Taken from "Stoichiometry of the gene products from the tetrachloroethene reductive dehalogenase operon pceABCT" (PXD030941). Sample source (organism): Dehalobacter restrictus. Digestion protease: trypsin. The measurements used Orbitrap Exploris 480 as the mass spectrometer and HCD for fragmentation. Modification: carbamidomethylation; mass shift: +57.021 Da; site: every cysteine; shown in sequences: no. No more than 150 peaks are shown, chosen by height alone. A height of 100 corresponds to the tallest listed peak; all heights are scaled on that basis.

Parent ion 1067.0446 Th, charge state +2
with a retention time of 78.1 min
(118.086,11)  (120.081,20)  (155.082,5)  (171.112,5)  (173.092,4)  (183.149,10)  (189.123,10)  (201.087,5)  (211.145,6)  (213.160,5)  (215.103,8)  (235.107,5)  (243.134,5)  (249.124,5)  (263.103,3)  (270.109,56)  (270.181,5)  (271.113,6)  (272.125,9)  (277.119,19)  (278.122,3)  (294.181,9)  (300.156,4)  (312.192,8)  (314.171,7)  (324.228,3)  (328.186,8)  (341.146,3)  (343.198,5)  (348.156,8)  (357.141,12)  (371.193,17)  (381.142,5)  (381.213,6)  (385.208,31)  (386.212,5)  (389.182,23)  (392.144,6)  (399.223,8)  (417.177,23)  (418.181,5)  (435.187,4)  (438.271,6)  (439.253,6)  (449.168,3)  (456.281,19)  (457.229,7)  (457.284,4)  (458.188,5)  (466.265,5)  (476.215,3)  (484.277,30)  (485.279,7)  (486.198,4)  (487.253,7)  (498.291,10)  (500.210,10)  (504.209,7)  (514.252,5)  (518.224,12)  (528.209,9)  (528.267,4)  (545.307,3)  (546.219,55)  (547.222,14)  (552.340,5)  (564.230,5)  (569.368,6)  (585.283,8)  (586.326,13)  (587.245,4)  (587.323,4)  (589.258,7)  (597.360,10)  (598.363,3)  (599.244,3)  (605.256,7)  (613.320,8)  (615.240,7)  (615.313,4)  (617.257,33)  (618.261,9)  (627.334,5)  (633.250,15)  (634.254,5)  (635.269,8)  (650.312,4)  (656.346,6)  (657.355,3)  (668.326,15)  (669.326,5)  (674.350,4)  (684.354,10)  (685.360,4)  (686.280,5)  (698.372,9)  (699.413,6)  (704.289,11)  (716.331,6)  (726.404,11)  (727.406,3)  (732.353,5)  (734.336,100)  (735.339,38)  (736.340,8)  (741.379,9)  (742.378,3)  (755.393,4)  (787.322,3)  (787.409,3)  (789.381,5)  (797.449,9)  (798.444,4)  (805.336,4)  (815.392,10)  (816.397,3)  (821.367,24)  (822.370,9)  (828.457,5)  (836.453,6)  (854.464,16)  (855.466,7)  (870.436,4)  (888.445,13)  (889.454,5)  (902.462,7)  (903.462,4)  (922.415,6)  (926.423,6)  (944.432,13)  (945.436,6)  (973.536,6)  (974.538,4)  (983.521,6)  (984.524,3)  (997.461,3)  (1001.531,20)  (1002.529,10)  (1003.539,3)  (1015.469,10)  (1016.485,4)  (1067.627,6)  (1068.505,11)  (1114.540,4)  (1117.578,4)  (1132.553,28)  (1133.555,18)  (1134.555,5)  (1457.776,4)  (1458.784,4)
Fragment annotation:
mz,ion
118.09,y1+
189.12,y2+
734.34,y7+
821.37,y8+
922.42,y9+
1132.55,y11+
171.11,b2+
270.18,b3+
385.21,b4+
484.28,b5+
597.36,b6+
726.40,b7+
854.46,b9+
1001.53,b10+
300.16,y3-H2O+
716.33,y7-H2O+
1114.54,y11-H2O+
466.27,b5-H2O+
836.45,b9-H2O+
983.52,b10-H2O+
456.28,a5+
569.37,a6+
973.54,a10+
270.11,internal PGD
272.13,internal GVD
294.18,internal PIT-H2O
312.19,internal PIT
314.17,internal VDV
328.19,internal DVI
348.16,internal FEA
357.14,internal SPGD
371.19,internal GVDV
392.14,internal DFE
399.22,internal PITS
417.18,internal PGDF
449.17,internal GDFE
457.23,internal DVIE
546.22,internal PGDFE
617.26,internal PGDFEA
120.08,F immonium
271.11,internal PGD M+1
386.21,b4+ M+1
418.18,internal PGDF M+1
457.28,a5+ M+1
485.28,b5+ M+1
547.22,internal PGDFE M+1
598.36,b6+ M+1
618.26,internal PGDFEA M+1
727.41,b7+ M+1
735.34,y7+ M+1
736.34,y7+ M+2
822.37,y8+ M+1
855.47,b9+ M+1
974.54,a10+ M+1
984.52,b10-H2O+ M+1
1002.53,b10+ M+1
1003.54,b10+ M+2
1133.56,y11+ M+1
1134.56,y11+ M+2
Best match: LGVDVIEAGFPITSPGDFEAV (confidence 0.99)
Modifications: none
Formula: C98H149N21O32
Theoretical neutral mass: 2132.0678 Da
Error: +3.2 ppm
Cleavages seen: 13 of 20
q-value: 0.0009
Protein match: 2-isopropylmalate synthase (leuA, A0A857DJY6)
Taxon: Dehalobacter restrictus
Specificity: one end was not made by the enzyme